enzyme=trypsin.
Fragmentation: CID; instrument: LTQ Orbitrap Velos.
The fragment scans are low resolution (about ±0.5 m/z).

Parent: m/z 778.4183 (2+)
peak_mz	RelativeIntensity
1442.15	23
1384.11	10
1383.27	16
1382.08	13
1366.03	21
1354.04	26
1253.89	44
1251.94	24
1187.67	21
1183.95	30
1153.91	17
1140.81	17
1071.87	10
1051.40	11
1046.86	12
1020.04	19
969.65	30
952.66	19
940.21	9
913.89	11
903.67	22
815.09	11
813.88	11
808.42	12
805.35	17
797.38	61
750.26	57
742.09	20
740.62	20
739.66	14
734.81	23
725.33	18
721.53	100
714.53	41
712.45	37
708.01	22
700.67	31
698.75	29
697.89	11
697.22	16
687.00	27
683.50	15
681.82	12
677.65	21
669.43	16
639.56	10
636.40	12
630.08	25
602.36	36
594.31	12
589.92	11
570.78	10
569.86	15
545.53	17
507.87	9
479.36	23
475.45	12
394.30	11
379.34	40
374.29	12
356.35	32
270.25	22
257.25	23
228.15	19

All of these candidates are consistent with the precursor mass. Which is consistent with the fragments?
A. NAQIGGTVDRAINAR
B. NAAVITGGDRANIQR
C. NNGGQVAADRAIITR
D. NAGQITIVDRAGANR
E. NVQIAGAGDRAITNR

Result: B, NAAVITGGDRANIQR.

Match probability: 95%
Labelled peaks:
1442.15,y14
721.53,y14²⁺
257.25,b3
356.35,b4
1140.81,b12
1253.89,b13
739.66,y6-H2O
740.62,y6-NH3
969.65,y9-NH3